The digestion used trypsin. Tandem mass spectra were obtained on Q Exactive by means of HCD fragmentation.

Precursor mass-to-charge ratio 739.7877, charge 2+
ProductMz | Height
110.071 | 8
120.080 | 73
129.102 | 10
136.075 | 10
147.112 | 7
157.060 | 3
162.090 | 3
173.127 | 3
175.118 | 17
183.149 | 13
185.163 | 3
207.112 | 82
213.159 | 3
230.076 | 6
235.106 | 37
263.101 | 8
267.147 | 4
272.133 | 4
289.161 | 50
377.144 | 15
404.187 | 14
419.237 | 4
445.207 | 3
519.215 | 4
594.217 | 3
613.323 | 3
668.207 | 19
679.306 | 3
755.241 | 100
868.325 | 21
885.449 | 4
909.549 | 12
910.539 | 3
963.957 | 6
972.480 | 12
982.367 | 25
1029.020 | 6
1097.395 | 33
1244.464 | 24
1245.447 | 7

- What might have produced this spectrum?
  {"SFFDNISC(+45.99)DDNR": 0.99}

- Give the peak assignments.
  755.24 -> y6, 207.11 -> a2, 120.08 -> immonium F, 289.16 -> y2, 235.11 -> b2, 1097.40 -> y9, 982.37 -> y8, 1244.46 -> y10, 868.33 -> y7, 668.21 -> y5, 175.12 -> y1, 377.14 -> internal FDN, 404.19 -> y3, 263.10 -> internal FD, 230.08 -> internal DN, 272.13 -> y2-NH3, 519.22 -> y4, 594.22 -> b5-NH3

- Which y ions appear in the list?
  y1, y2, y3, y4, y5, y6, y7, y8, y9 and y10.

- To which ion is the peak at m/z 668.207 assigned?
  For m/z 668.207, the assignment is y5: the last 5 residues (CDDNR), charge 1+.